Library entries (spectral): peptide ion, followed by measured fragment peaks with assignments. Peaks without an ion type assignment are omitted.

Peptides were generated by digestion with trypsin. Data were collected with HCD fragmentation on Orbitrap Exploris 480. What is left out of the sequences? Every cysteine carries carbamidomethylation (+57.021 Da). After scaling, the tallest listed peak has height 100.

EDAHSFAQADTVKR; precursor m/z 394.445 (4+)
110.0712 44 imm H
112.0870 4 imm R-17
120.0807 97 imm F
159.0766 7 internal DA-28
172.1082 9 internal AQ-28
175.1189 52 y1
181.1087 6 internal AH-28
187.0715 8 internal DA
200.1031 23 internal AQ
201.6454 4 y3^2
207.1127 22 internal SF-28
209.1036 19 internal AH
217.0823 5 a2
225.0985 6 internal HS
227.0664 11 b2-18
235.1082 4 internal SF
243.1636 5 y4-18^2
252.1690 29 y4^2
286.1883 5 y2-17
288.1191 4 a3
296.1357 6 internal AHS
298.1035 8 b3-18
300.6771 9 y5-18^2
303.2139 46 y2
309.6822 32 y5^2
324.1300 5 internal DAH
336.1953 9 y6-18^2
345.2005 44 y6^2
400.2248 56 y7-18^2
400.7168 100 y7-17^2
402.2822 42 y3
411.1628 5 internal DAHS
420.5549 4 y11^3
435.1622 46 b4-18
443.2027 4 internal AHSF
444.7480 11 y8^2
503.3296 54 y4
522.1938 64 b5-18
561.7975 5 y10^2
600.3463 7 y5-18
618.3561 62 y5
669.2627 26 b6-18
671.3845 4 y6-18
689.3937 58 y6
740.3002 11 b7-18
800.4248 22 y7-17
817.4514 6 y7
871.4606 4 y8-17
888.4906 4 y8
Probability correct: 99%

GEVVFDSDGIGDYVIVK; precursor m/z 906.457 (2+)
120.0807 20 imm F
129.1022 11 y1-18
130.0862 9 y1-17
136.0756 13 imm Y
147.1127 21 y1
159.0763 10 a2
171.1492 12 internal VV-28
185.1649 4 internal VI-28
187.0713 56 b2
199.1441 8 internal VV
201.1234 3 internal EV-28
213.1601 3 internal VI
219.1494 9 internal VF-28
229.1188 3 internal EV
235.1075 3 internal FD-28
246.1816 13 y2
247.1445 6 internal VF
258.1453 20 a3
263.1032 4 internal FD
263.1394 3 internal YV
286.1400 100 b3
336.1191 5 internal GDY
357.2134 11 a4
359.2655 17 y3
362.1713 5 internal VFD
376.2231 3 internal YVI
385.2082 19 b4
435.1874 10 internal GDYV
458.3339 10 y4
465.1615 3 internal FDSD
621.3967 17 y5
734.3369 3 b7
736.4241 4 y6
793.4453 32 y7
963.5515 24 y9
1078.5779 12 y10
1165.6125 24 y11
1263.6154 3 y12-17
1280.6367 30 y12
1409.6949 3 y13-18
1427.7052 31 y13
1526.7747 5 y14
Probability correct: 99%

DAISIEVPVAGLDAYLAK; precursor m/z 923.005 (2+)
129.1021 9 y1-18
130.0861 6 y1-17
136.0757 8 imm Y
147.1127 15 y1
159.0765 6 a2
169.1336 4 internal VP-28
185.1285 4 internal AI
187.0712 16 b2
197.1284 6 internal VP
201.1234 24 y2-17
218.1502 5 y2
229.1186 5 internal EV
243.1342 6 internal IE
268.1659 5 internal PVA
272.1598 5 a3
286.1398 5 internal GLD
300.1553 19 b3
330.1656 18 internal SIE
331.2340 4 y3
357.1768 5 internal AGLD
367.2328 4 internal VPVA
369.1769 48 b4-18
387.1873 20 b4
429.2346 4 internal SIEV
438.2710 5 internal PVAGL
482.2609 20 b5-18
494.2972 6 y4
500.2718 4 b5
553.2972 11 internal PVAGLD
565.3353 14 y5
611.3024 22 b6-18
629.3203 11 b6
680.3608 7 y6
850.4657 12 y8
1117.6239 100 y11
1216.6943 15 y12
1345.7380 15 y13
1458.8226 4 y14
Probability correct: 99%

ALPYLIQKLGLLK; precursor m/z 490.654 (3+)
129.1021 23 y1-18
130.0862 11 y1-17
136.0757 19 imm Y
147.1126 17 y1
157.1334 100 a2
185.1283 27 b2
199.1811 7 internal LI-28
227.1765 5 internal LI
233.1286 56 internal PY-28
242.1505 4 internal IQ
249.1600 9 internal YL-28
260.1973 10 y2
261.1238 54 internal PY
277.1549 7 internal YL
284.1986 4 internal LGL
374.2068 40 internal LPY
397.2799 3 internal LGLL
429.2804 19 y11^3
430.3045 17 y4
456.8152 9 y8^2
487.2914 4 internal LPYL
513.3569 10 y9^2
543.3855 18 y5
594.8875 15 y10^2
615.3516 5 internal PYLIQ
643.4133 20 y11^2
671.4817 14 y6
782.5138 9 y7-17
799.5389 22 y7
912.6230 30 y8
1025.7074 23 y9
1188.7690 11 y10
Probability correct: 99%

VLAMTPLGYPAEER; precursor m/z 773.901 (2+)
136.0754 1 imm Y
175.0899 2 internal AM-28
175.1188 5 y1
183.1492 4 internal PL-28
185.1286 2 internal LA
185.1648 18 a2
199.1077 1 internal TP
203.0848 6 internal AM
211.1442 3 internal PL
213.1598 25 b2
215.0849 2 internal MT-18
233.0956 4 internal MT
268.1651 2 internal PLG
284.1971 27 b3
286.1223 6 internal AMT-18
304.1322 6 internal AMT
304.1614 6 y2
316.1691 1 internal LAM
387.2419 1 a4
415.2376 2 b4
417.2165 3 internal LAMT
431.2292 2 internal PLGY
498.2738 3 b5-18
516.2578 9 y9^2
557.7797 2 y10-18^2
566.7842 3 y10^2
584.2670 4 y5-17
601.2932 20 y5
623.3007 2 y11-18^2
658.8168 1 y12-18^2
764.3562 5 y6
821.3781 21 y7
934.4620 8 y8
1013.5062 2 y9-18
1014.4910 3 y9-17
1031.5143 100 y9
1132.5621 21 y10
1245.5927 2 y11-18
1263.6030 9 y11
1316.6283 1 y12-18
1334.6403 12 y12
Probability correct: 99%